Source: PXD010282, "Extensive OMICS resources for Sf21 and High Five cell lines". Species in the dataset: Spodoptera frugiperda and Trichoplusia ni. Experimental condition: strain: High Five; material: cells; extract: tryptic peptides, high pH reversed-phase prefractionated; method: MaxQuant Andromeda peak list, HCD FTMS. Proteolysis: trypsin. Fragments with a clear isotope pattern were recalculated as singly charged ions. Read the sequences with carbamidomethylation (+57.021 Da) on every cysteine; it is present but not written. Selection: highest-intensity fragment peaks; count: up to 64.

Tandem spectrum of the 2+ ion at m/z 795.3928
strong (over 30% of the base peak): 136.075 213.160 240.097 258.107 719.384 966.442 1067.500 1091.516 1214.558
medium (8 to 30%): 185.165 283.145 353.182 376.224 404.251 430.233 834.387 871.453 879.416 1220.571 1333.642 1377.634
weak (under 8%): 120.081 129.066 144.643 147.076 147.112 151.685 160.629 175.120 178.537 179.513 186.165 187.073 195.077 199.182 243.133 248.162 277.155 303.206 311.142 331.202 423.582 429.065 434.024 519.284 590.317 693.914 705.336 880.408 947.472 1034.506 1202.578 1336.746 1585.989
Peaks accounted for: 120.081 immonium F, 136.075 immonium Y, 175.120 y1, 185.165 a2, 213.160 b2, 277.155 int(LY), 283.145 int(YF-CO), 311.142 int(YF), 376.224 b3, 719.384 y6, 879.416 y7, 966.442 y8, 1067.500 y9, 1214.558 y10, 1377.634 y11
Peptide call: VLYFTSCPGYNLR
ID confidence: high, 99%
Alternative assignments: none in contention
Modifications: only the fixed ones; Elemental formula: C73H108N18O20S; Calculated mass: 1588.7708 Da; Bond coverage: 7 of 12; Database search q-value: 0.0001; Protein: Guanine nucleotide-binding protein-like 1 (LOC113508902, A0A7E5X570); Location: 226-238; Taxon: Trichoplusia ni; Stretches of unproven order: V1-L2, P8-L12